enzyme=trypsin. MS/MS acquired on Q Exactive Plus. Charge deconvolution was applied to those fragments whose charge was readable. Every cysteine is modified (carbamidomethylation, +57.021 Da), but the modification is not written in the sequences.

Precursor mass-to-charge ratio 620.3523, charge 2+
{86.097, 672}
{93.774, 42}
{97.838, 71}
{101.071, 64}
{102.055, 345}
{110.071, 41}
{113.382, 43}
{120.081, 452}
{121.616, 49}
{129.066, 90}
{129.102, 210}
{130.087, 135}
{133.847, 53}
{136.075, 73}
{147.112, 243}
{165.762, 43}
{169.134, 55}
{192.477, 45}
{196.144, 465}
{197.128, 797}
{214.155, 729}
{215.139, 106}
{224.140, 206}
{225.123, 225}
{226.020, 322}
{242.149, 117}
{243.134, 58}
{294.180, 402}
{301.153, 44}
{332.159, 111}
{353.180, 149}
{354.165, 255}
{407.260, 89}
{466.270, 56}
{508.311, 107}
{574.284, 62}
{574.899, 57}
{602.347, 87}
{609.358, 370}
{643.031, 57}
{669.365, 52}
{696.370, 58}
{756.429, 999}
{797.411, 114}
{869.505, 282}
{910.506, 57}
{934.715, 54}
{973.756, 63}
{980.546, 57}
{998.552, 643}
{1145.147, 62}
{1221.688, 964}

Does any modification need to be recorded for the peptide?
None.

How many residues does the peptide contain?
Number of residues: 10.

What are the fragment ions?
m/z 86.097: imm L/I
m/z 101.071: a1
m/z 102.055: imm E
m/z 120.081: imm F
m/z 129.102: y1-H2O
m/z 130.087: y1-NH3
m/z 147.112: y1
m/z 197.128: TL-H2O internal
m/z 214.155: a2
m/z 215.139: TL internal
m/z 224.140: b2-H2O
m/z 225.123: b2-NH3
m/z 242.149: b2
m/z 243.134: IE internal
m/z 294.180: y2
m/z 353.180: b3-H2O
m/z 354.165: b3-NH3
m/z 407.260: y3
m/z 508.311: y4
m/z 609.358: y5
m/z 756.429: y6
m/z 869.505: y7
m/z 980.546: y8-H2O
m/z 998.552: y8

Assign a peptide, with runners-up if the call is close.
{"QIEIFTTLFK": "99%"}

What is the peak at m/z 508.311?
Identity of m/z 508.311: y4 - the last 4 residues (TLFK), charge 1+.